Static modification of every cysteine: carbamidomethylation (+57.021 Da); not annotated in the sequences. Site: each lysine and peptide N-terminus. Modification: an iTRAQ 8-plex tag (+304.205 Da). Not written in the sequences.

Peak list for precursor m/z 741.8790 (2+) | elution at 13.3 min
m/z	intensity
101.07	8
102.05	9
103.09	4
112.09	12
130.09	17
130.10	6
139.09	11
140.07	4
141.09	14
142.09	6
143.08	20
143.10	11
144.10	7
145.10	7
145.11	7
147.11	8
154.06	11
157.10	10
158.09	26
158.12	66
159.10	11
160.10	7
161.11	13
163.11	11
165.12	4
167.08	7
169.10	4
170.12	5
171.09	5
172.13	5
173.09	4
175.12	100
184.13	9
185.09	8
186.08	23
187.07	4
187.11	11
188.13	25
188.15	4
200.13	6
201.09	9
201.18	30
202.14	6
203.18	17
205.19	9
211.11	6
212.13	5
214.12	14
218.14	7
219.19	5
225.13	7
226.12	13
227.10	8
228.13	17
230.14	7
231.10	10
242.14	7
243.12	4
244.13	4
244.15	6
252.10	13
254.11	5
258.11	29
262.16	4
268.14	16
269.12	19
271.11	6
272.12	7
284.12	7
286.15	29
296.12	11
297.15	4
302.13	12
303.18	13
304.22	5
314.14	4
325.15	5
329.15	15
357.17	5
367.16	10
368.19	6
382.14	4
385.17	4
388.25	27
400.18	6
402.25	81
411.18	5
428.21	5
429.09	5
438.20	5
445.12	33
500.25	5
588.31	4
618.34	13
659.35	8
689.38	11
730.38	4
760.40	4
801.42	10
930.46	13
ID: M[+15.9949]TEAAAADVQR
Match confidence: 99%
Modified residues: oxidation on M1
Formula: C53[13C]7H103N18[15N]O22S
Theoretical neutral mass: 1481.7451 Da
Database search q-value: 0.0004
Protein: Cytosolic non-specific dipeptidase (Cndp2, Q6Q0N1)
Residues: 44-54
Neutral mass: 1481.743 Da
Order not shown by the fragments: M1-T2, A7-D8
Ion assignments: 175.12 -> y1 +R, 303.18 -> y2 +Q, 402.25 -> y3 +V, 588.31 -> y5 +AD, 659.35 -> y6 +A, 730.38 -> y7 +A, 801.42 -> y8 +A, 930.46 -> y9 +E, 158.09 -> y1-NH3, 286.15 -> y2-NH3, 500.25 -> y4-NH3, 618.34 -> b3-CH4SO, 689.38 -> b4-CH4SO, 760.40 -> b5-CH4SO, 214.12 -> internal AAA, 254.11 -> internal EAA-H2O, 258.11 -> internal AAD, 272.12 -> internal EAA, 284.12 -> internal TEA-H2O, 302.13 -> internal TEA, 329.15 -> internal AAAD, 357.17 -> internal AADV, 101.07 -> Imm-Q, 102.05 -> Imm-E, 112.09 -> Imm-R-NH3

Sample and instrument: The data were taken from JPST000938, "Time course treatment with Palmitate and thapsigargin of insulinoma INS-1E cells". Organism(s): Rattus rattus. Cleavage enzyme: trypsin. Note that the data were acquired on LTQ Orbitrap Velos with HCD fragmentation.